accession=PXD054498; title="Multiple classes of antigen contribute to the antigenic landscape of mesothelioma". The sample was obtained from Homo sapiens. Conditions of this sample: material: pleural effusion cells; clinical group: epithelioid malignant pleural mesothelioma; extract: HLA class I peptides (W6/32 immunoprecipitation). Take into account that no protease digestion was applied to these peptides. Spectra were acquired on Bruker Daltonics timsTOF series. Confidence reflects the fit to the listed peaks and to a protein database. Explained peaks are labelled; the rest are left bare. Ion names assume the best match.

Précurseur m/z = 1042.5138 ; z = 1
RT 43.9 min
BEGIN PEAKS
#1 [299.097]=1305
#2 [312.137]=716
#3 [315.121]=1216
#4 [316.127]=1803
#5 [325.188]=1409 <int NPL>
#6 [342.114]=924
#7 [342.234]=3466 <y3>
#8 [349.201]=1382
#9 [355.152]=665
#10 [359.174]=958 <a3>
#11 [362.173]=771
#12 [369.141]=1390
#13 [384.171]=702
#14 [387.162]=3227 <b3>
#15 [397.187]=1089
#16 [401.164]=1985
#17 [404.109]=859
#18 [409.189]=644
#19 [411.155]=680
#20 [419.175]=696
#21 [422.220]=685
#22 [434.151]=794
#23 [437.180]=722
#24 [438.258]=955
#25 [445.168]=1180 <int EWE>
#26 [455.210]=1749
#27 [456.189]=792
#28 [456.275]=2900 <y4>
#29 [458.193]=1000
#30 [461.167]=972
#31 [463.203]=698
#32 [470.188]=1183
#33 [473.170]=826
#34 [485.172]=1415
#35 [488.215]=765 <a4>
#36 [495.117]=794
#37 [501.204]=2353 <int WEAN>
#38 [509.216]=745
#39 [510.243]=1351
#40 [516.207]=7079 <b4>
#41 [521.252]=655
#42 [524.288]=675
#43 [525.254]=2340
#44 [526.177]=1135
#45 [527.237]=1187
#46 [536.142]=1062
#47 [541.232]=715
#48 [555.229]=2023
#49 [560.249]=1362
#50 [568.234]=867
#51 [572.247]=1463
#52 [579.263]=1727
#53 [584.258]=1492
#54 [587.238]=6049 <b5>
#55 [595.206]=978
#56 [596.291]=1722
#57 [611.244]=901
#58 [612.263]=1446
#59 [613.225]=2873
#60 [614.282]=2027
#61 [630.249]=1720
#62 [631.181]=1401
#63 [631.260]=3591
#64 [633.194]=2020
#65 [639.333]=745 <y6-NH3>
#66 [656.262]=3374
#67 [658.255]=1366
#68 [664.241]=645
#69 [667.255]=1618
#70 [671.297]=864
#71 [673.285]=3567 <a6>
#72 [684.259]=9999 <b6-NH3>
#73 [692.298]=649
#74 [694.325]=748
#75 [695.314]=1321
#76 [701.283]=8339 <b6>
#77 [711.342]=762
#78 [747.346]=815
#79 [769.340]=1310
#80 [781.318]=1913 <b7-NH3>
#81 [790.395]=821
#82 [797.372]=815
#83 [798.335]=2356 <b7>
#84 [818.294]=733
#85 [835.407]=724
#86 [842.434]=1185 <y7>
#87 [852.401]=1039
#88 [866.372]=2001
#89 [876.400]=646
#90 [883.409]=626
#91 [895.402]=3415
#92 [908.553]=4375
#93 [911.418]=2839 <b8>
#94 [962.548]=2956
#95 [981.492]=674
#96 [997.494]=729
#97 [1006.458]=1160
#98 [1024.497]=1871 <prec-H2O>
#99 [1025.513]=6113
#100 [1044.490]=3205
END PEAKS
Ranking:
* AEWEANPLI (0.99)
Molecular formula: C48H71N11O15; Precursor error: -6.3 ppm; Protein match: RPA-interacting protein (RPAIN, Q86UA6)